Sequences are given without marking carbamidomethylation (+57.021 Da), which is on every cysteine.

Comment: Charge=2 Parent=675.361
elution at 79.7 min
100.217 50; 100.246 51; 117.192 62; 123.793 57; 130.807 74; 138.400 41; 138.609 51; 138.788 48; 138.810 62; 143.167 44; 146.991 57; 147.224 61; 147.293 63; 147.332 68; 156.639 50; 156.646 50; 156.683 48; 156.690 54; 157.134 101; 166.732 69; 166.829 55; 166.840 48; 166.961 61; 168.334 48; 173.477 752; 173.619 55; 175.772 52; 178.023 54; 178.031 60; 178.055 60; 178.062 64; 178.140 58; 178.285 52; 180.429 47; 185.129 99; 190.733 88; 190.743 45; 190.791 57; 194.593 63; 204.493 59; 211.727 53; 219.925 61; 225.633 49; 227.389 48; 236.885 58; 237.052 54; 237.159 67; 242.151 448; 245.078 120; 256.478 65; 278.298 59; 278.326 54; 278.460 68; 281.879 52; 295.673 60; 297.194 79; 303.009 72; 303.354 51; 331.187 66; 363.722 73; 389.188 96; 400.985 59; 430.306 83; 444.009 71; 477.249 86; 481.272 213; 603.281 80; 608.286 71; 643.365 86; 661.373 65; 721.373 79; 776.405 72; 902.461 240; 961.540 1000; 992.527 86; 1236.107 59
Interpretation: LAGM(+15.99)PGEFTAIVK
Certainty: fairly high
PTMs: oxidation on M4; Elemental formula: C61H100N14O18S; Intensity explained: 31%; Bond coverage: 4 of 12; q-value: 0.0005; Source protein: Heterodisulfide reductase, iron-sulfur-binding subunit, putative (DVU_0849, Q72DT0); Precursor neutral mass: 1348.707 Da
Marked peaks: y4+ 430.306, y9+ 961.540, y9++ 481.272, b2+ 185.129, b3+ 242.151, b4+ 389.188, a2+ 157.134, p-CH4SO++ 643.365, internal PGEFTA 603.281

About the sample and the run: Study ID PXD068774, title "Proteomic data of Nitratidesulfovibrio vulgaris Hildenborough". Origin (species): Nitratidesulfovibrio vulgaris str. Hildenborough. Recorded for this sample: strain: Hildenborough DSM 644; material: whole cell pellet; treatment: no sulfamethoxazole; dose: 0 µM; medium: hydrogen, acetate, sulfate; time: day 31, late stationary phase; extract: tryptic digest of crude extract. The protease used was trypsin. Acquisition: HCD on Orbitrap Fusion.